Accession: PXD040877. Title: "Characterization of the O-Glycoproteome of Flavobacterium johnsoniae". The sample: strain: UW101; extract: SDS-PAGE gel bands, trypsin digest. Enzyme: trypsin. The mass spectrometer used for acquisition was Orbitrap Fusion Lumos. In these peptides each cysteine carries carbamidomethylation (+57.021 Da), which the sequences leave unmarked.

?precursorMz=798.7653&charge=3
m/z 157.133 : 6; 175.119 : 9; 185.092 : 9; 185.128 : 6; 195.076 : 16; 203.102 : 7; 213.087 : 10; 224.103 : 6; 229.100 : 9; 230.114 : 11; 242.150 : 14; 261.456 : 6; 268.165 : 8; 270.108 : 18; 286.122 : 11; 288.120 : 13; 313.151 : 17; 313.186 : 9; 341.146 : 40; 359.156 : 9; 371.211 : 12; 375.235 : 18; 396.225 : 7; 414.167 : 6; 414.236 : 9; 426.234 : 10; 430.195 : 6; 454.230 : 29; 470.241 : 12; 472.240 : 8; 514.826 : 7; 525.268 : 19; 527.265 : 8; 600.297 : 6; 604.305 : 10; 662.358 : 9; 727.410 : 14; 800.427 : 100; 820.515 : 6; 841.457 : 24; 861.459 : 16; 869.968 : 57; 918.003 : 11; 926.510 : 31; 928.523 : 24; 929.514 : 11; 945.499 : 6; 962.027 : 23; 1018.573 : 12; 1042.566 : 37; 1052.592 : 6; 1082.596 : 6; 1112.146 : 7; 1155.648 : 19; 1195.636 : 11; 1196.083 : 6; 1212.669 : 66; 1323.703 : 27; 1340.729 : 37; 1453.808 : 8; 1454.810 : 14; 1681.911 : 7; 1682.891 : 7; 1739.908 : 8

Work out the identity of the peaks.
800.427 y7 | 1212.669 y11 | 869.968 y16^2+ | 341.146 b4-H2O | 1340.729 y12 | 1042.566 y9 | 926.510 y17^2+ | 454.230 b5-H2O | 1323.703 y12-NH3 | 928.523 y8 | 841.457 y15^2+ | 962.027 y18^2+ | 525.268 b6-H2O | 1155.648 y10 | 375.235 y3 | 270.108 b3-H2O | 861.459 y16-NH3^2+ | 1454.810 y13 M+1 | 727.410 y13^2+ | 242.150 internal LQ | 288.120 b3 | 470.241 internal PMLQ | 1018.573 y19^2+ | 230.114 internal TGA | 918.003 y17-NH3^2+ | 1195.636 y11-NH3 | 286.122 internal GPM | 604.305 y5 | 213.087 b2-H2O | 313.186 internal GALA | 229.100 internal PM | 662.358 y12-NH3^2+ | 175.119 y1 | 359.156 b4 | 1453.808 y13 | 472.240 b5 | 527.265 internal PMLQG | 268.165 internal IGP | 203.102 a2 | 1681.911 y15 | 430.195 internal NDLS | 185.128 internal AL | 157.133 internal AL-CO | 1082.596 y21^2+

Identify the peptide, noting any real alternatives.
ETGALAIGPMLQGLNKPVNDLSR
How sure: secure, 99%
Also possible: nothing close

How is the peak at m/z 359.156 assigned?
m/z 359.156: b4, the first 4 residues (ETGA), charge 1+.

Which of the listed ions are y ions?
y1, y3, y5, y7, y8, y9, y10, y11, y12, y13, y15, y16, y17, y18, y19 and y21.

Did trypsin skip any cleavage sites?
None were missed.

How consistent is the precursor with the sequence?
The error is +0.2 ppm, given a calculated m/z of 798.7652.